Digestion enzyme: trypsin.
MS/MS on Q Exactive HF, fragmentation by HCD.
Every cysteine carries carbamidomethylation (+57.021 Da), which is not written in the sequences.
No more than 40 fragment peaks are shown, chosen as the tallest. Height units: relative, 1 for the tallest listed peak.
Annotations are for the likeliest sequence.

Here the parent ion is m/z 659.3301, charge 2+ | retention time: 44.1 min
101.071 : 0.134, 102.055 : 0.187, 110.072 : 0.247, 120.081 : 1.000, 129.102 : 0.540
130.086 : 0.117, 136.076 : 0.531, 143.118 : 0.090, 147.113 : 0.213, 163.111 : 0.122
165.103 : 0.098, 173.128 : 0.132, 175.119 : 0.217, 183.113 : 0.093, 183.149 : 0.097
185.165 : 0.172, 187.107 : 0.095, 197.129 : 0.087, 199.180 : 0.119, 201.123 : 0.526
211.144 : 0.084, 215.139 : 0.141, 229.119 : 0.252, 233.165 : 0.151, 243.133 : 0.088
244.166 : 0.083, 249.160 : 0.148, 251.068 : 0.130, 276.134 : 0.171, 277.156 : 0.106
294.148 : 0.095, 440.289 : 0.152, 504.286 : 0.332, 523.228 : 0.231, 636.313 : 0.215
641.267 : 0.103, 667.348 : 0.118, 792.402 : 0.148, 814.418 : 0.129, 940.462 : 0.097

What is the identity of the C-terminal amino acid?
It is lysine (K).

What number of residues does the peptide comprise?
10 residues long.

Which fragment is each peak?
ion	m/z
y1	147.11
y2	294.15
y4	504.29
y5	667.35
y6	814.42
b2	229.12
y1-H2O	129.10
y1-NH3	130.09
y4-CH4SO	440.29
a2	201.12
internal PL-CO	183.15
internal PL	211.14
internal FQ	276.13
imm. Q	101.07
imm. F	120.08
imm. Y	136.08

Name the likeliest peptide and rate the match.
DLFQFYPLM[Oxidation]K [near certain]

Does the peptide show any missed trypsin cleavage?
No site was missed.

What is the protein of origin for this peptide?
Uncharacterized protein (PMEA_00006544, A0AAU9WK93, Pocillopora meandrina), residues 802 to 811.

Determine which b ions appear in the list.
b2.